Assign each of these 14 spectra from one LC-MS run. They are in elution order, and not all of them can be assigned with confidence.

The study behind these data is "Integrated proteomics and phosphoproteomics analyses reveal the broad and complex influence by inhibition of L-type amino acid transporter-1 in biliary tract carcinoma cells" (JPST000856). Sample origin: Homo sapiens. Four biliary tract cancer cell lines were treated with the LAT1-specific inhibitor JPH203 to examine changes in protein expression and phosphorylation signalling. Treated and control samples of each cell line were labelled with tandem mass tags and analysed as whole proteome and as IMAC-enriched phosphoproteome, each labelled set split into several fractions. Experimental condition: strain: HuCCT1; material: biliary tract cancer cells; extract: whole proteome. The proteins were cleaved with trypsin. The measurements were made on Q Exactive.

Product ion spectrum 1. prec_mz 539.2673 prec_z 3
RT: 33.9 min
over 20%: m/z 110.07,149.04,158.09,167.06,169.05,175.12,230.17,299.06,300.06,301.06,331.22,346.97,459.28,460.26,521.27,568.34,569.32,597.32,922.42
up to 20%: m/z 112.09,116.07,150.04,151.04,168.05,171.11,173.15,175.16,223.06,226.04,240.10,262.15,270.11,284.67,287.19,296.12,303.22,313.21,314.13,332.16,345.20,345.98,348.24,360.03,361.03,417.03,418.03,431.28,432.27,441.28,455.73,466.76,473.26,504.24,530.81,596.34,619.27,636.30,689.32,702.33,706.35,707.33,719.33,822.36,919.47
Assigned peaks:
175.12,y(1) +R
262.15,y(2) +S
521.27,y(5) +ATS
636.30,y(6) +N[Deamidated]
707.33,y(7) +A
822.36,y(8) +D
331.22,b(1) +[TMT6plex]-T
459.28,b(2) +Q
596.34,b(3) +H
158.09,y(1)-NH3
332.16,y(3)-NH3
504.24,y(5)-NH3
619.27,y(6)-NH3
689.32,y(7)-H2O
303.22,a(1)
431.28,a(2)
568.34,a(3)
296.12,int PTD-H2O
314.13,int PTD
110.07,immonium H
112.09,immonium R-NH3
230.17,cleaved tag
Shortlist:
1. [TMT6plex]-TQHPTDAN[Deamidated]ATSSR - 0.80
2. [TMT6plex]-TQ[Deamidated]HPTDANATSSR - 0.15
Protein match: Kinesin-like protein KIF18B (KIF18B, Q86Y91)
Observed mass: 1614.780 Da

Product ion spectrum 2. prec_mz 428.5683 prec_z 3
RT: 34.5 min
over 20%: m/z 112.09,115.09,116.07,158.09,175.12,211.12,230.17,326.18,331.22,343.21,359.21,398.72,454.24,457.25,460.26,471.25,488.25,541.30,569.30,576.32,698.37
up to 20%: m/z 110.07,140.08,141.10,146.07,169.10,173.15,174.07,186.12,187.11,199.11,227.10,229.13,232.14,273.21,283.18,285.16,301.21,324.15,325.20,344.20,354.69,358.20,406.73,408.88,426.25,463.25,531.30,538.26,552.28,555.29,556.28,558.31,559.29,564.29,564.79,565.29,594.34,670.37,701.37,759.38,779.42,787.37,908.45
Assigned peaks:
175.12,y(1) +R
343.21,y(3) +PA
569.30,y(5) +PE
285.16,y(5)++
398.72,y(7)++ +AR
463.25,y(8)++ +E
359.21,b(1) +[TMT6plex]-Q[Deamidated]
488.25,b(2) +E
559.29,b(3) +A
358.20,b(4)++ +R
406.73,b(5)++ +P
471.25,b(6)++ +E
555.29,b(8)++ +PA
158.09,y(1)-NH3
229.13,y(2)-NH3
325.20,y(3)-H2O
326.18,y(3)-NH3
454.24,y(4)-H2O
552.28,y(5)-NH3
354.69,y(6)-NH3++
779.42,y(7)-NH3
908.45,y(8)-NH3
698.37,b(4)-NH3
331.22,a(1)
460.26,a(2)
531.30,a(3)
141.10,int PA-CO
169.10,int PA
199.11,int PE-CO
227.10,int PE
324.15,int PEP
112.09,immonium R-NH3
230.17,cleaved tag
Shortlist:
1. [TMT6plex]-Q[Deamidated]EARPEPAR - 0.99
Mods: a TMT 6/10/11-plex tag on the N-terminus and deamidation on Q1
Protein match: Double-stranded RNA-specific adenosine deaminase (ADAR, P55265)
Observed mass: 1282.683 Da

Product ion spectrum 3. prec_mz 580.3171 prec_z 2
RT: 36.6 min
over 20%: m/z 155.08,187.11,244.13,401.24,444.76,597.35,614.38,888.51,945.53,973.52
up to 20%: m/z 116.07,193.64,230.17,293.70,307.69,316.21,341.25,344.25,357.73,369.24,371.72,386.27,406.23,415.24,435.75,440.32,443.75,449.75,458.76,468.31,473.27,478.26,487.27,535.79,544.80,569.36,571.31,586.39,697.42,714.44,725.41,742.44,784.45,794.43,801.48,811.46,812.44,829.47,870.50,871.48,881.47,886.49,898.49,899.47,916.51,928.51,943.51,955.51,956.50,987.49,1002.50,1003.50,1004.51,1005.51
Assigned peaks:
187.11,y(2) +PA
244.13,y(3) +G
386.27,b(1) +[TMT6plex]-R
614.38,b(3) +VQ[Deamidated]
742.44,b(4) +Q
371.72,b(4)++
829.47,b(5) +S
415.24,b(5)++
916.51,b(6) +S
458.76,b(6)++
973.52,b(7) +G
487.27,b(7)++
535.79,b(8)++ +P
468.31,b(2)-NH3
597.35,b(3)-NH3
725.41,b(4)-NH3
811.46,b(5)-H2O
812.44,b(5)-NH3
406.23,b(5)-H2O++
898.49,b(6)-H2O
899.47,b(6)-NH3
449.75,b(6)-H2O++
955.51,b(7)-H2O
956.50,b(7)-NH3
478.26,b(7)-H2O++
586.39,a(3)
714.44,a(4)
801.48,a(5)
888.51,a(6)
945.53,a(7)
571.31,precursor-H2O++
155.08,int GP
230.17,cleaved tag
Shortlist:
1. [TMT6plex]-RVQ[Deamidated]QSSGPA - 0.98
Mods: a TMT 6/10/11-plex tag on the N-terminus and deamidation on Q3
Protein match: Mitochondrial import inner membrane translocase subunit Tim10 (TIMM10, P62072)
Observed mass: 1158.620 Da

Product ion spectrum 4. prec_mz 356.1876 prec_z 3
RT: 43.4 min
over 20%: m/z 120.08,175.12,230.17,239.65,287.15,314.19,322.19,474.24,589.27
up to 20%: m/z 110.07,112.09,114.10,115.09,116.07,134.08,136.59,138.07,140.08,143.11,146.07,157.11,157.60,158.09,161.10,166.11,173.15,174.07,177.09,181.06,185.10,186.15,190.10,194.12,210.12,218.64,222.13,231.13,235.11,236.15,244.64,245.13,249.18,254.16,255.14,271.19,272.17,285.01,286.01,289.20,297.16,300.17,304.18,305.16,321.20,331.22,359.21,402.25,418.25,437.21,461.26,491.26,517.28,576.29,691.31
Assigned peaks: no ion series assigned
Shortlist: no peptide assigned
Observed mass: 1065.541 Da

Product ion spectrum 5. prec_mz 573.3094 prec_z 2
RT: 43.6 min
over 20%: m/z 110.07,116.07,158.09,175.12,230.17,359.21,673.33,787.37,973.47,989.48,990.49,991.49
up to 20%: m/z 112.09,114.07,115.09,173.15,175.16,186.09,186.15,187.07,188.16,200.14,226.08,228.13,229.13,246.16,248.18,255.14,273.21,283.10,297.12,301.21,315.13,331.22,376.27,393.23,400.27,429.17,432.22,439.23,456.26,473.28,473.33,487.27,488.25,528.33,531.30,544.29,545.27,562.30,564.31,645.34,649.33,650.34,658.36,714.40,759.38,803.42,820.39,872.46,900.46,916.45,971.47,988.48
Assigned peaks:
175.12,y(1) +R
246.16,y(2) +A
473.28,y(4) +NL
658.36,y(6) +GQ
359.21,b(1) +[TMT6plex]-E
488.25,b(2) +Q[Deamidated]
545.27,b(3) +G
673.33,b(4) +Q
787.37,b(5) +N
900.46,b(6) +L
158.09,y(1)-NH3
229.13,y(2)-NH3
456.26,y(4)-NH3
331.22,a(1)
645.34,a(4)
759.38,a(5)
872.46,a(6)
564.31,precursor-H2O++
315.13,int Q[Deamidated]GQ
429.17,int Q[Deamidated]GQN
112.09,immonium R-NH3
230.17,cleaved tag
Shortlist:
1. [TMT6plex]-EQ[Deamidated]GQNLAR - 0.95
Mods: a TMT 6/10/11-plex tag on the N-terminus and deamidation on Q2
Observed mass: 1144.604 Da

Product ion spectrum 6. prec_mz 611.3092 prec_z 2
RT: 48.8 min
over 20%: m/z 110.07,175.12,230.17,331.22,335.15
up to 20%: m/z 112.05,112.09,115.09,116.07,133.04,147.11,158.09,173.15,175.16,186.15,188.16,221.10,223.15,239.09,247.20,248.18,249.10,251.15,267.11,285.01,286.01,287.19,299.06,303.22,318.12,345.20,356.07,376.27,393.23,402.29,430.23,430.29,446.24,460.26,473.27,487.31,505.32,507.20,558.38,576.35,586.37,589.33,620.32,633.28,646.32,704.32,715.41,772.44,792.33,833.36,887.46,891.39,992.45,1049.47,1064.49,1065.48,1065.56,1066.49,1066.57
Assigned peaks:
175.12,y(1) +R
335.15,y(2) +C[Carbamidomethyl]
507.20,y(4) +GD
792.33,y(7) +GVQ[Deamidated]
891.39,y(8) +V
331.22,b(1) +[TMT6plex]-T
430.29,b(2) +V
487.31,b(3) +G
586.37,b(4) +V
715.41,b(5) +Q[Deamidated]
772.44,b(6) +G
887.46,b(7) +D
158.09,y(1)-NH3
318.12,y(2)-NH3
303.22,a(1)
402.29,a(2)
558.38,a(4)
112.09,immonium R-NH3
133.04,immonium C(cam)
230.17,cleaved tag
Shortlist:
1. [TMT6plex]-TVGVQ[Deamidated]GDC[Carbamidomethyl]R - 0.99
Mods: a TMT 6/10/11-plex tag on the N-terminus, deamidation on Q5 and carbamidomethylation on C8
Protein match: GMP synthase [glutamine-hydrolyzing] (GMPS, P49915)
Observed mass: 1220.604 Da

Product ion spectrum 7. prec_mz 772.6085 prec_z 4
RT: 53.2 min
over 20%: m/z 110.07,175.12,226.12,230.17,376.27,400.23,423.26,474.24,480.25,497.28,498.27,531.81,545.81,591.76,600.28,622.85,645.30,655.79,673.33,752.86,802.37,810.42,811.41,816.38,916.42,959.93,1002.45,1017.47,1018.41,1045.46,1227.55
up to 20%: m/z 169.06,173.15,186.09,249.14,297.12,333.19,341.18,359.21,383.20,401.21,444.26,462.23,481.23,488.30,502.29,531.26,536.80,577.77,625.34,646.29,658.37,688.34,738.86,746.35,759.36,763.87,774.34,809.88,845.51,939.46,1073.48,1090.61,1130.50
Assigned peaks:
175.12,y(1) +R
400.23,y(3) +PQ
497.28,y(4) +P
249.14,y(4)++
625.34,y(5) +Q
811.41,y(7) +GQ[Deamidated]
939.46,y(8) +Q
359.21,b(1) +[TMT6plex]-E
474.24,b(2) +D
531.26,b(3) +G
645.30,b(4) +N
774.34,b(5) +E
1018.41,b(7) +ED
688.34,b(8)++ +K[TMT6plex]
752.86,b(9)++ +E
809.88,b(10)++ +N
959.93,b(13)++ +QGD
383.20,y(3)-NH3
480.25,y(4)-NH3
1130.50,b(16)-NH3++
746.35,a(5)
230.17,cleaved tag
Shortlist:
1. [TMT6plex]-EDGNEEDK[TMT6plex]ENQGDETQGQ[Deamidated]QPPQR - 0.70
2. [TMT6plex]-EDGNEEDK[TMT6plex]ENQGDETQ[Deamidated]GQQPPQR - 0.20
3. [TMT6plex]-EDGNEEDK[TMT6plex]ENQGDETQGQQ[Deamidated]PPQR - 0.05
Protein match: Y-box-binding protein 1 (YBX1, P67809)
Observed mass: 3086.405 Da

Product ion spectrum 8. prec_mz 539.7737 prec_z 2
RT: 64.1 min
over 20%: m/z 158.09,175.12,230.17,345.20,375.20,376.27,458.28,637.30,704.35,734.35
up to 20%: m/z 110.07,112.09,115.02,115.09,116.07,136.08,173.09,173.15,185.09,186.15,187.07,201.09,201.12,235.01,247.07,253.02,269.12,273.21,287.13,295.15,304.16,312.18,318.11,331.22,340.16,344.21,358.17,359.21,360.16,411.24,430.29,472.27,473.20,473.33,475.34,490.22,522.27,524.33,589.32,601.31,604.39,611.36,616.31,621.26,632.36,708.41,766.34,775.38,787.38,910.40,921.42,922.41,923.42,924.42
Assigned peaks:
175.12,y(1) +R
304.16,y(2) +Q[Deamidated]
375.20,y(3) +A
490.22,y(4) +D
621.26,y(5) +M
734.35,y(6) +I
345.20,b(1) +[TMT6plex]-D
458.28,b(2) +I
589.32,b(3) +M
704.35,b(4) +D
775.38,b(5) +A
158.09,y(1)-NH3
287.13,y(2)-NH3
358.17,y(3)-NH3
473.20,y(4)-NH3
430.29,a(2)
173.09,int AQ[Deamidated]-CO
187.07,int DA
201.09,int AQ[Deamidated]
247.07,int MD
318.11,int MDA
360.16,int IMD
112.09,immonium R-NH3
230.17,cleaved tag
Shortlist:
1. [TMT6plex]-DIMDAQ[Deamidated]R - 0.99
Mods: a TMT 6/10/11-plex tag on the N-terminus and deamidation on Q6
Protein match: Signal recognition particle receptor subunit alpha (SRPRA, P08240)
Observed mass: 1077.533 Da

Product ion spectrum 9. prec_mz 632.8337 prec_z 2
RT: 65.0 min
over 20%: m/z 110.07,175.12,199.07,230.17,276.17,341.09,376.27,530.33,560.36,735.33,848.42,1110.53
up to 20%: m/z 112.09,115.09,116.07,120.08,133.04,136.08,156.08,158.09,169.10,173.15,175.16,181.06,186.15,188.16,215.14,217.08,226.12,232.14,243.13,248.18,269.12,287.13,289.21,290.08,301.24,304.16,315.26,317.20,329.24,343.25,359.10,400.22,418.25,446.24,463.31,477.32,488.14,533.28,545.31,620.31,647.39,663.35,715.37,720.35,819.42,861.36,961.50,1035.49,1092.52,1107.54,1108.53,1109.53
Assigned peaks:
175.12,y(1) +R
304.16,y(2) +E
530.33,y(4) +LL
819.42,y(7) +SSD
317.20,b(1) +[TMT6plex]-S
446.24,b(2) +Q[Deamidated]
533.28,b(3) +S
620.31,b(4) +S
735.33,b(5) +D
848.42,b(6) +L
961.50,b(7) +L
158.09,y(1)-NH3
287.13,y(2)-NH3
400.22,y(3)-NH3
715.37,y(6)-NH3
289.21,a(1)
418.25,a(2)
112.09,immonium R-NH3
230.17,cleaved tag
Shortlist:
1. [TMT6plex]-SQ[Deamidated]SSDLLER - 0.99
Mods: a TMT 6/10/11-plex tag on the N-terminus and deamidation on Q2
Protein match: Mitotic interactor and substrate of PLK1 (MISP, Q8IVT2)
Observed mass: 1263.653 Da

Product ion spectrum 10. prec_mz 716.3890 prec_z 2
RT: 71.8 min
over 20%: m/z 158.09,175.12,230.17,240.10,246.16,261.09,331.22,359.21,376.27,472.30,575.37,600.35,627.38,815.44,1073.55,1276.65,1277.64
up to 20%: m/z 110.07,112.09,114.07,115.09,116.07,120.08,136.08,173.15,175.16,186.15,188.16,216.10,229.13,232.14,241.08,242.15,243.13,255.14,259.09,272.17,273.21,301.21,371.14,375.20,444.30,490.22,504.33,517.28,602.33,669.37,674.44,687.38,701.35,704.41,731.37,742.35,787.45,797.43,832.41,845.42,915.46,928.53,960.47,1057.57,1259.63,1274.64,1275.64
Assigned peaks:
175.12,y(1) +R
246.16,y(2) +A
375.20,y(3) +E
832.41,y(7)
960.47,y(8) +Q
1073.55,y(9) +L
359.21,b(1) +[TMT6plex]-E
472.30,b(2) +L
600.35,b(3) +Q
687.38,b(4) +S
815.44,b(5) +Q
928.53,b(6) +I
1057.57,b(7) +Q[Deamidated]
158.09,y(1)-NH3
229.13,y(2)-NH3
669.37,b(4)-H2O
797.43,b(5)-H2O
331.22,a(1)
444.30,a(2)
787.45,a(5)
112.09,immonium R-NH3
230.17,cleaved tag
Shortlist:
1. [TMT6plex]-ELQSQIQ[Deamidated]EAR - 0.99
Mods: a TMT 6/10/11-plex tag on the N-terminus and deamidation on Q7
Protein match: Dolichol-phosphate mannosyltransferase subunit 3 (DPM3, Q9P2X0)
Observed mass: 1430.763 Da

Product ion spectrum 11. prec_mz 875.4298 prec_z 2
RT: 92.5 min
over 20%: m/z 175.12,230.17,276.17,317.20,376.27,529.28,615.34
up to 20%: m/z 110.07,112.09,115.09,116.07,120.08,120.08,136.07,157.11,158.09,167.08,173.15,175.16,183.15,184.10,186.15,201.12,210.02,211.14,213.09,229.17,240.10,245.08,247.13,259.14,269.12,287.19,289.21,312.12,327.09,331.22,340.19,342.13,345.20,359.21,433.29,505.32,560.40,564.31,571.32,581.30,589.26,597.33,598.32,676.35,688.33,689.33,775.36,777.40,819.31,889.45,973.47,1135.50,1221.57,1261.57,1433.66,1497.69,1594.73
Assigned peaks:
175.12,y(1) +R
276.17,y(2) +T
615.34,y(5) +PLE
1221.57,y(10)
1433.66,y(12) +PD
317.20,b(1) +[TMT6plex]-S
529.28,b(3) +PD
676.35,b(4) +F
777.40,b(5) +T
1135.50,b(8) +NEN[Deamidated]
157.11,y(1)-H2O
158.09,y(1)-NH3
259.14,y(2)-NH3
597.33,y(5)-H2O
598.32,y(5)-NH3
289.21,a(1)
183.15,int PL-CO
211.14,int PL
213.09,int PD
245.08,int EN[Deamidated]
340.19,int PLE
342.13,int EN[Deamidated]P
112.09,immonium R-NH3
120.08,immonium F
230.17,cleaved tag
Shortlist:
1. [TMT6plex]-SPDFTNEN[Deamidated]PLETR - 0.95
Mods: a TMT 6/10/11-plex tag on the N-terminus and deamidation on N8
Protein match: Sodium/potassium-transporting ATPase subunit alpha-1 (ATP1A1, P05023)
Observed mass: 1748.845 Da

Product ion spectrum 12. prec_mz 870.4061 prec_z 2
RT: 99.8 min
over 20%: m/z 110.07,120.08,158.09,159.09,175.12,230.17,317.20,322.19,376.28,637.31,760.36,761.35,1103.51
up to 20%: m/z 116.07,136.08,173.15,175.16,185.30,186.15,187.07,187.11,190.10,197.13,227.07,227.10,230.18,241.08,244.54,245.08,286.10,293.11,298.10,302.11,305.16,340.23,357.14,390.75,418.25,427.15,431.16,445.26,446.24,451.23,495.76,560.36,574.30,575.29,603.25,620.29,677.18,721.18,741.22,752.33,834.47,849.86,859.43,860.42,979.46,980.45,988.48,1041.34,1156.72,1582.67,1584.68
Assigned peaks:
175.12,y(1) +R
322.19,y(2) +F
451.23,y(3) +E
637.31,y(4) +W
752.33,y(5) +D
979.46,y(7) +VQ
317.20,b(1) +[TMT6plex]-S
446.24,b(2) +Q[Deamidated]
575.29,b(3) +E
761.35,b(5) +AD
860.42,b(6) +V
988.48,b(7) +Q
1103.51,b(8) +D
158.09,y(1)-NH3
305.16,y(2)-NH3
620.29,y(4)-NH3
418.25,a(2)
187.07,int AD
302.11,int DW
431.16,int DWE
120.08,immonium F
159.09,immonium W
230.17,cleaved tag
Shortlist:
1. [TMT6plex]-SQ[Deamidated]EADVQDWEFR - 0.50
2. [TMT6plex]-SQEADVQ[Deamidated]DWEFR - 0.40
Protein match: 182 kDa tankyrase-1-binding protein (TNKS1BP1, Q9C0C2)
Observed mass: 1738.798 Da

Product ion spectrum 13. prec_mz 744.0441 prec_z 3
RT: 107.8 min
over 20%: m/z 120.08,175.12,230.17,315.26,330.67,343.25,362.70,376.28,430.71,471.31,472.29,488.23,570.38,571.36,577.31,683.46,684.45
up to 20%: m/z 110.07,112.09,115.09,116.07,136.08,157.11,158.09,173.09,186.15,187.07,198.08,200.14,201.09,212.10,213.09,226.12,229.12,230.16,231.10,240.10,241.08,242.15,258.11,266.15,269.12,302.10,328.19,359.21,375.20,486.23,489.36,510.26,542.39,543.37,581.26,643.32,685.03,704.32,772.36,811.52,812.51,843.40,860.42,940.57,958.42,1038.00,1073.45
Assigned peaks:
175.12,y(1) +R
375.20,y(3) +AE
266.15,y(4)++ +R
330.67,y(5)++ +E
860.42,y(7) +AE
430.71,y(7)++
488.23,y(8)++ +D
581.26,y(10)++ +AD
343.25,b(1) +[TMT6plex]-I
471.31,b(2) +Q
570.38,b(3) +V
683.46,b(4) +L
811.52,b(5) +Q
940.57,b(6) +Q[Deamidated]
157.11,y(1)-H2O
158.09,y(1)-NH3
643.32,y(5)-NH3
772.36,y(6)-NH3
843.40,y(7)-NH3
958.42,y(8)-NH3
1073.45,y(9)-NH3
315.26,a(1)
542.39,a(3)
173.09,int Q[Deamidated]A-CO
187.07,int AD
201.09,int Q[Deamidated]A
242.15,int LQ
258.11,int QQ[Deamidated]
302.10,int ADD
486.23,int AEER
112.09,immonium R-NH3
230.17,cleaved tag
Shortlist:
1. [TMT6plex]-IQVLQQ[Deamidated]Q[Deamidated]ADDAEERAER - 0.40
2. [TMT6plex]-IQVLQ[Deamidated]QQ[Deamidated]ADDAEERAER - 0.35
3. [TMT6plex]-IQ[Deamidated]VLQQQ[Deamidated]ADDAEERAER - 0.20
Observed mass: 2229.110 Da

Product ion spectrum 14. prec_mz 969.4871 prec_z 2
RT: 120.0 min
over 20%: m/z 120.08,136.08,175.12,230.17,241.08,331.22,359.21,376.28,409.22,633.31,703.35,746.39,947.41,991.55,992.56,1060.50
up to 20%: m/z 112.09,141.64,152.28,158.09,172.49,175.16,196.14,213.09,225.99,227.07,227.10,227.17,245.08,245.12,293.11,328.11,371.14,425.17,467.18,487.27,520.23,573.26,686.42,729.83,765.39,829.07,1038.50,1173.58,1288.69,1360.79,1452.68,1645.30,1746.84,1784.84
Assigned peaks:
175.12,y(1) +R
409.22,y(3) +FS
765.39,y(6) +LQD
991.55,y(8) +LL
359.21,b(1) +[TMT6plex]-Q[Deamidated]
487.27,b(2) +Q
703.35,b(4) +SE
947.41,b(6) +ED
1060.50,b(7) +L
1173.58,b(8) +L
158.09,y(1)-NH3
245.12,y(2)-NH3
331.22,a(1)
227.07,int ED-H2O
227.17,int LL
245.08,int ED
112.09,immonium R-NH3
120.08,immonium F
230.17,cleaved tag
Shortlist:
1. [TMT6plex]-Q[Deamidated]QSEEDLLLQDFSR - 0.98
Mods: a TMT 6/10/11-plex tag on the N-terminus and deamidation on Q1
Protein match: Translocon-associated protein subunit gamma (SSR3, Q9UNL2)
Observed mass: 1936.960 Da